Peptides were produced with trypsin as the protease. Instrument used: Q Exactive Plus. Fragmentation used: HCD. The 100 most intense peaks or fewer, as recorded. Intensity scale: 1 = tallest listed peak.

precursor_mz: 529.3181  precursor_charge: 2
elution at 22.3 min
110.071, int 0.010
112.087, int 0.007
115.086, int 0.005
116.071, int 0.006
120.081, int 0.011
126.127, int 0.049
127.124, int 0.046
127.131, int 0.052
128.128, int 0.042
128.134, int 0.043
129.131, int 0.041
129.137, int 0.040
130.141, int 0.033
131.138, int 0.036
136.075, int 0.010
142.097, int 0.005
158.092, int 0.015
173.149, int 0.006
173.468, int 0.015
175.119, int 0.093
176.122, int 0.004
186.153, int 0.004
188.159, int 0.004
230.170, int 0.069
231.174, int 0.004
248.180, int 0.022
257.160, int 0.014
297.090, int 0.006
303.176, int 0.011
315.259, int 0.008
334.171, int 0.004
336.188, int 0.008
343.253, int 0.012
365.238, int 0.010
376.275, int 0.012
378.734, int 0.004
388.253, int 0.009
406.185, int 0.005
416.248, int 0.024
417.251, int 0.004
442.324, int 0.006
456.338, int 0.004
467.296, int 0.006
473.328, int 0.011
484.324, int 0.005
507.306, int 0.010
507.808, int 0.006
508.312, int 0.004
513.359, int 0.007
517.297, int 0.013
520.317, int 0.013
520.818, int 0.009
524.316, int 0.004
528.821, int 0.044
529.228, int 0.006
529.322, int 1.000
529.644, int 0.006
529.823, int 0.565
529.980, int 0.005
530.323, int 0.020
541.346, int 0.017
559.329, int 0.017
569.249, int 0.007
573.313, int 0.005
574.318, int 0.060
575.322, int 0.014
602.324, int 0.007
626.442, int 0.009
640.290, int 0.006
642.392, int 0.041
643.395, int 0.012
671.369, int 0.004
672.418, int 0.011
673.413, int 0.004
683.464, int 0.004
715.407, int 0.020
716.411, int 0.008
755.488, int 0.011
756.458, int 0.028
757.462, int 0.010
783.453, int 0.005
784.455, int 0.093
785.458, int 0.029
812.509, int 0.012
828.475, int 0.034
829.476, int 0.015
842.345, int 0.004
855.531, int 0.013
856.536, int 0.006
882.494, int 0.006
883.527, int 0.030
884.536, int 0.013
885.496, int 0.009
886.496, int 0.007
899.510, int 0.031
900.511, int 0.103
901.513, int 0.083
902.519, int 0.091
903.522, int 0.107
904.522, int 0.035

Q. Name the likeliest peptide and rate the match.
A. [TMT6plex]-WTGPLVR
Match probability: 99%

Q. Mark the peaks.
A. R-NH3 immonium at 112.087; reporter ion at 126.127; reporter ion at 127.124; reporter ion at 127.131; reporter ion at 128.128; reporter ion at 128.134; reporter ion at 129.131; reporter ion at 129.137; reporter ion at 130.141; reporter ion at 131.138; y1-NH3 at 158.092; y1 at 175.119; y1 13C at 176.122; intact tag at 230.170; intact tag 13C at 231.174; y2-NH3 at 257.160; a1 at 388.253; b1 at 416.248; b1 13C at 417.251; y4-NH3 at 467.296; y4 at 484.324; b2 at 517.297; p-H2O^2+ at 520.317; p-H2O^2+ 13C at 520.818; y5-NH3 at 524.316; p^2+ at 529.322; p^2+ 13C at 529.823; p^2+ 13C2 at 530.323; y5 at 541.346; b3 at 574.318; b3 13C at 575.322; y6 at 642.392; y6 13C at 643.395; b4 at 671.369; a5 at 756.458; a5 13C at 757.462; b5 at 784.455; b5 13C at 785.458; a6 at 855.531; a6 13C at 856.536; b6 at 883.527; b6 13C at 884.536
Looks chimeric with: [TMT6plex]-ILGLEGAR, charge 2, m/z 529.33; its peaks: y3 at 303.176; b2 at 456.338; b3 at 513.359; y6 at 602.324; b4 at 626.442; y7 at 715.407; b5 at 755.488; b6 at 812.509